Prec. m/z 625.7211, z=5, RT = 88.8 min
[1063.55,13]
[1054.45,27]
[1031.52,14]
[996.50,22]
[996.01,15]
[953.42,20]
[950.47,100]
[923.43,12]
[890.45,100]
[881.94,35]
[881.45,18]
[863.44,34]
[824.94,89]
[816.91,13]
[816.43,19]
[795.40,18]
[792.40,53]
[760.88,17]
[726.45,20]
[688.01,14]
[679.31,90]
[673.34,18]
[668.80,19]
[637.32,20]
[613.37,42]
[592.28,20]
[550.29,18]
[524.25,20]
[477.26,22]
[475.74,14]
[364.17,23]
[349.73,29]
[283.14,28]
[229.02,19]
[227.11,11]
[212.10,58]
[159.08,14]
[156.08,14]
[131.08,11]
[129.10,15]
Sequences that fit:
- KKVADALTNAVAHVDDMPNALSALSDLHAH: confident
Formula: C134H218N40O44S
Calculated monoisotopic mass: 3123.5771 Da
Bonds covered: 16 of 29
Protein's organism: Homo sapiens
Stretches of unproven order: V3-A6, T8-D16, P18-N19
Peak labels:
156.08  y1
227.11  y2
364.17  y3
477.26  y4
592.28  y5
679.31  y6
792.40  y7
863.44  y8
950.47  y9
475.74  y9^2
1063.55  y10
673.34  y13^2
129.10  b2^2
613.37  b6
726.45  b7
824.94  b16^2
550.29  b16^3
890.45  b17^2
996.01  b19^2
1031.52  b20^2
688.01  b20^3
816.43  b16-17^2
881.45  b17-18^2
881.94  b17-17^2
131.08  SA-28 internal
159.08  SA internal
212.10  PN internal
283.14  PNA internal

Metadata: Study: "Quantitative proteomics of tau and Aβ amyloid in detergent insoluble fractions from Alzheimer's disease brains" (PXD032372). The biological source of the sample is Homo sapiens. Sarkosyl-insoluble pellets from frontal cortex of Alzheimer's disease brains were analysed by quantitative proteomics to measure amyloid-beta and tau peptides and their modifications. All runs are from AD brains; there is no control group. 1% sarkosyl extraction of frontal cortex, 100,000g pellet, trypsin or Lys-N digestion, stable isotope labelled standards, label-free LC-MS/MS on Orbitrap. Experimental condition: material: frontal cortex; clinical group: Alzheimer's disease. Digestion of the proteins employed Lys-N. Instrument: Orbitrap Eclipse; fragmentation: HCD.